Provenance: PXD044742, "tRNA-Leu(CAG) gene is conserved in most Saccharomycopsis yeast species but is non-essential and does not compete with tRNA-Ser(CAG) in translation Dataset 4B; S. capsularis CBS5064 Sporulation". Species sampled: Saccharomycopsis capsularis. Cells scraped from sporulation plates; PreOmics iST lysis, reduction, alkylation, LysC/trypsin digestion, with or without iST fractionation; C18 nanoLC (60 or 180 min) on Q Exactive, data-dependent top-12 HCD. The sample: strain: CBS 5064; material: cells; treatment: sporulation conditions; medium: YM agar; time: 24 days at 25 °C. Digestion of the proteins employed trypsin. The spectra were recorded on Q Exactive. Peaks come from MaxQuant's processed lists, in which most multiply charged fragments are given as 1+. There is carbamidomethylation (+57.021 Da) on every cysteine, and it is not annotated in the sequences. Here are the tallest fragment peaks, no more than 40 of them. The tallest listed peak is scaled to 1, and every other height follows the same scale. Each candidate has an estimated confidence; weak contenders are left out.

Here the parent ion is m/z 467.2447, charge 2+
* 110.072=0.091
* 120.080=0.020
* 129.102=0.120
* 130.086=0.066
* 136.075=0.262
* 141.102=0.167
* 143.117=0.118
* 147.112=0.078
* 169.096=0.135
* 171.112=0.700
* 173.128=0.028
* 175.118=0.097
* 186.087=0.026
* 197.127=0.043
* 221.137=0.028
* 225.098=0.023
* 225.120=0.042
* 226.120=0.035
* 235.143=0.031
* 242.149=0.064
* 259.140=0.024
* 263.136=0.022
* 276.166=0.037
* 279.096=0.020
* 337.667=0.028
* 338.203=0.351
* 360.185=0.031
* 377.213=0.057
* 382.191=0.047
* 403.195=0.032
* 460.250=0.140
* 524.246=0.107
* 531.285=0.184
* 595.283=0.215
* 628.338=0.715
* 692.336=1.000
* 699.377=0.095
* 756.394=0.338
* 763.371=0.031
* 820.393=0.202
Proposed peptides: {"IGAPAM[+15.9949]TSR[+14.0157]": "50%"}
Annotated peaks:
y6: 692.336
y6-CH4SO: 628.338
b2: 171.112
y8-CH4SO: 756.394
y5: 595.283
y8: 820.393
y5-CH4SO: 531.285
internal AP-CO: 141.102
y4-CH4SO: 460.250
internal AP: 169.096
a2: 143.117
y4: 524.246
y7-CH4SO: 699.377
b3: 242.149
y3: 377.213
y7²⁺: 382.191
y2: 276.166
internal GAP: 226.120
y7: 763.371
y3-NH3: 360.185
y6-H2O²⁺: 337.667
y2-NH3: 259.140